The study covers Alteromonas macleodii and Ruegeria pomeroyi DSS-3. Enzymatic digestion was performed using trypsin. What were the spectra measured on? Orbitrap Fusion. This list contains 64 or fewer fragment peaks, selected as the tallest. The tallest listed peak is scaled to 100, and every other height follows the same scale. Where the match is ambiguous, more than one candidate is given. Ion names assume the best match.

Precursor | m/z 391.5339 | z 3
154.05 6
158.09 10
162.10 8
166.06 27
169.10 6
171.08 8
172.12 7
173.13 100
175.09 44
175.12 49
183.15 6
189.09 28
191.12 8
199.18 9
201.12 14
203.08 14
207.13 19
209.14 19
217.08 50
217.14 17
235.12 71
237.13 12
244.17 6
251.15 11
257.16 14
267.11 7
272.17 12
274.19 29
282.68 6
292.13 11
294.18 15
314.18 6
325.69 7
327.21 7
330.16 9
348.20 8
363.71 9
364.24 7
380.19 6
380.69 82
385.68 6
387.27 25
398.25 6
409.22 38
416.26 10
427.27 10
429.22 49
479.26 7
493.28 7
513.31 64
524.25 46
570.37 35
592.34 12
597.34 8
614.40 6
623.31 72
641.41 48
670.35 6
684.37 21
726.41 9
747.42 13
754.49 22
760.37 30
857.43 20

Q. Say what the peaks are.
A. 380.69 is y6(2+) | 623.31 is y5 | 429.22 is y7(2+) | 175.12 is y1 | 524.25 is y4 | 175.09 is a2 | 409.22 is y3 | 760.37 is y6 | 857.43 is y7 | 203.08 is b2 | 158.09 is y1-NH3 | 348.20 is internal LPH

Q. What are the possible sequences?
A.
1. AMLPHVDSFR	firm, 99%
Likely also present: KGQLENLLVR (3+, m/z 390.57): 274.19 is y2 | 314.18 is b3 | 387.27 is y3 | 427.27 is b4 | 614.40 is y5 | 670.35 is b6